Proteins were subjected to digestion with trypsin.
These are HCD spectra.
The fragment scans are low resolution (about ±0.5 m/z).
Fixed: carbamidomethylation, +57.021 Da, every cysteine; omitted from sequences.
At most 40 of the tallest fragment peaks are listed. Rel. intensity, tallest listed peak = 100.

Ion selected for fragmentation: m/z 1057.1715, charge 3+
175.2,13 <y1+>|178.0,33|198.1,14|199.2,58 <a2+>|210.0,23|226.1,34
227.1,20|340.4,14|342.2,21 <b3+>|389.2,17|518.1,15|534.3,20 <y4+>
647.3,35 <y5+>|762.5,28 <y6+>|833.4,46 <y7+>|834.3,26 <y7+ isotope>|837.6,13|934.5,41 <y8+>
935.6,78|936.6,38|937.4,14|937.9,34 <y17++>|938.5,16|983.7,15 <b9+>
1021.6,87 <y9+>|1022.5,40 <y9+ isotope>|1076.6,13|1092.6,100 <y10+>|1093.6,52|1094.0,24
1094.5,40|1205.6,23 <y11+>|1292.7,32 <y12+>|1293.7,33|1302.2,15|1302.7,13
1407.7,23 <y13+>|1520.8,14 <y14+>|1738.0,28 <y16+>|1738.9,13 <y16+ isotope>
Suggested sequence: LLDPQNTNSPLTHGCLDSLASTADICQAR as its M+1 isotope
Estimated confidence: favoured, 75%
Competing matches: LLDPQN[+0.9840]TNSPLTHGCLDSLASTADICQAR (outside chance, 5%); LLDPQNTN[+0.9840]SPLTHGCLDSLASTADICQAR (outside chance, 5%)
Precursor neutral mass: 3168.493 Da (M+1 peak)